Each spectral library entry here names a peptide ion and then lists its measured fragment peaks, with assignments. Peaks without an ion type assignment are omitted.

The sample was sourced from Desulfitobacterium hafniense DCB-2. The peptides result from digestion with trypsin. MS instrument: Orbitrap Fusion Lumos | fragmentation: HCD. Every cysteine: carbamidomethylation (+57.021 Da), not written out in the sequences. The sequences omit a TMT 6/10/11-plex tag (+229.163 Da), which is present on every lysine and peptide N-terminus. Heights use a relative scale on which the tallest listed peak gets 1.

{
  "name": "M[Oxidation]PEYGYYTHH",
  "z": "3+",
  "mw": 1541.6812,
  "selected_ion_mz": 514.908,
  "ms2": [[110.073,0.230,"imm. H"],[136.077,0.855,"imm. Y"],[156.079,0.353,"y_1"],[193.100,0.105,"internal YG-CO"],[199.110,0.053,"internal PE-CO"],[211.122,0.029,"internal TH-CO"],[221.095,0.025,"internal YG"],[227.106,0.076,"internal PE"],[230.173,0.120,"whole tag"],[239.117,0.114,"internal TH"],[265.122,0.017,"internal YT"],[275.129,0.288,"y_2-H2O"],[293.140,0.094,"y_2"],[377.211,1.000,"b_1"],[384.172,0.032,"internal YTH-H2O"],[394.189,0.097,"y_3"],[402.183,0.067,"internal YTH"],[539.311,0.237,"b_3-CH4SO"],[557.254,0.090,"y_4"],[575.314,0.039,"a_3"],[603.309,0.181,"b_3"],[702.376,0.036,"b_4-CH4SO"],[720.320,0.024,"y_5"],[759.398,0.075,"b_5-CH4SO"],[766.375,0.021,"b_4"],[777.342,0.051,"y_6"],[823.397,0.046,"b_5"]]
}
Conf.: 99%